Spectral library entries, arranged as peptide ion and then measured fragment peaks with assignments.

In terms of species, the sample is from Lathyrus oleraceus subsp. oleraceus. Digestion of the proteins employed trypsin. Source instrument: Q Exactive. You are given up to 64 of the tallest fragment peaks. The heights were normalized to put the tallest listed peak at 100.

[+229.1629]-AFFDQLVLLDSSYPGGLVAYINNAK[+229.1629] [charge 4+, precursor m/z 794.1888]
110.071	6	?
120.080	17	Imm-F
136.076	24	Imm-Y
155.081	7	internal PG
173.149	3	?
185.165	6	internal LV-CO
199.181	6	internal LL-CO
212.103	19	internal PGG
213.160	4	internal LV
226.118	3	?
227.176	3	internal LL
228.134	3	internal IN
229.126	7	?
230.170	34	whole tag
244.093	4	internal DQ
248.181	5	?
253.248	50	?
255.252	35	?
257.260	21	?
259.269	13	?
272.088	4	?
273.212	5	a1
283.140	3	?
297.192	21	?
325.187	23	internal PGGL
342.202	3	internal LLD
364.202	4	?
376.275	31	y1
396.261	5	?
419.721	4	?
424.255	7	internal PGGLV
433.297	3	?
447.312	16	y2
448.276	18	b2
495.292	9	internal PGGLVA
525.795	3	?
561.356	13	y3
595.344	15	b3
601.407	6	?
658.371	6	y4-NH3
675.398	32	y4
686.366	4	?
710.371	49	b4
727.403	5	?
758.114	3	?
771.449	4	y5-NH3
780.948	3	?
788.483	8	y5
805.350	3	?
805.446	3	?
810.429	4	a5
821.413	3	?
838.429	100	b5
951.511	62	b6
1022.588	12	y7
1050.582	26	b7
1055.310	4	?
1121.648	4	y8
1122.706	5	?
1163.664	7	b8
1446.831	4	?
1694.625	5	?
1702.140	5	?
2479.156	6	?
Conf.: 0.99

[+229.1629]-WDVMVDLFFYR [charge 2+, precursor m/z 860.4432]
110.071	9	?
115.087	5	?
116.071	4	?
120.081	41	Imm-F
136.076	16	Imm-Y
158.092	10	y1-NH3
159.092	3	Imm-W
173.150	6	?
175.119	28	y1
186.153	9	?
188.160	4	?
201.124	3	internal DL-CO
203.121	5	internal VM-CO
206.092	6	?
215.103	8	internal DV
229.118	4	internal DL
229.167	4	?
230.170	74	whole tag
231.116	4	internal VM
233.165	4	internal LF-CO
248.181	5	?
253.247	100	?
255.252	77	?
257.261	50	?
259.122	3	?
259.266	34	?
261.159	7	internal LF
262.131	3	?
283.144	12	?
295.144	3	internal FF
301.244	3	?
321.155	12	y2-NH3
329.238	4	?
338.182	5	y2
346.142	13	internal DVM
376.276	10	?
388.254	7	a1
416.249	8	b1
433.298	3	?
439.290	5	?
459.293	3	?
468.225	8	y3-NH3
476.806	6	?
485.251	4	y3
530.274	3	?
531.276	51	b2
557.350	3	?
598.412	3	?
602.350	4	a3
630.345	21	b3
632.317	5	y4
741.467	3	?
745.403	53	y5
753.307	4	?
761.387	19	b4
780.441	4	?
975.481	58	b6
1088.565	8	b7
1090.544	4	y8
1189.601	17	y9
1304.637	8	y10
1562.754	4	?
1564.764	17	?
1694.663	4	?
Conf.: 0.99